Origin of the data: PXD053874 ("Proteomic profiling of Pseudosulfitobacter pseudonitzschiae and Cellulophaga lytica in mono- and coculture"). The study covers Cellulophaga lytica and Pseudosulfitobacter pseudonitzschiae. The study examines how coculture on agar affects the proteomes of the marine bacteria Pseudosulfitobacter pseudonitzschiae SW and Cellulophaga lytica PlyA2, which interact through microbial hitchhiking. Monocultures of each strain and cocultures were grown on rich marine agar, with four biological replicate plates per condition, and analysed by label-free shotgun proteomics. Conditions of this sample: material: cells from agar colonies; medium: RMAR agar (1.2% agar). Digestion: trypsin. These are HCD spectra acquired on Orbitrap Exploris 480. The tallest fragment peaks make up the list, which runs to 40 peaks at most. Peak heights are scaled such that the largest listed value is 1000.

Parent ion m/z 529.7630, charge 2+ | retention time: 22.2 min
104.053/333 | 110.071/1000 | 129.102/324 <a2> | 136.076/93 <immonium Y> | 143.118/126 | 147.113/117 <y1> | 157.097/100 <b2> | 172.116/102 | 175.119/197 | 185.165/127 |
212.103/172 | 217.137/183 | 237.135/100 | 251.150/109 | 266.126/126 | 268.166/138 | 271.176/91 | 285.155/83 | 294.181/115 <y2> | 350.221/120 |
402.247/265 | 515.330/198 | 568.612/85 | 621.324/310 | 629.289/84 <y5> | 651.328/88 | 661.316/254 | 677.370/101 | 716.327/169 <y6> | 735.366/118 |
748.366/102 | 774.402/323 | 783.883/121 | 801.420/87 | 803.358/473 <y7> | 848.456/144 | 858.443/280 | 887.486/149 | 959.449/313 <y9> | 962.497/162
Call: VGVSSGYDFK
Match confidence: 99%
Modifications: none
Error: +3.2 ppm
Explained intensity: 24%
Cleavages seen: 7 of 9
From protein: LPS-assembly protein LptD central domain-containing protein (Celly_2601, F0R9S3)
Protein positions: 852-861
Protein's organism: Cellulophaga lytica
Measured neutral mass: 1057.511 Da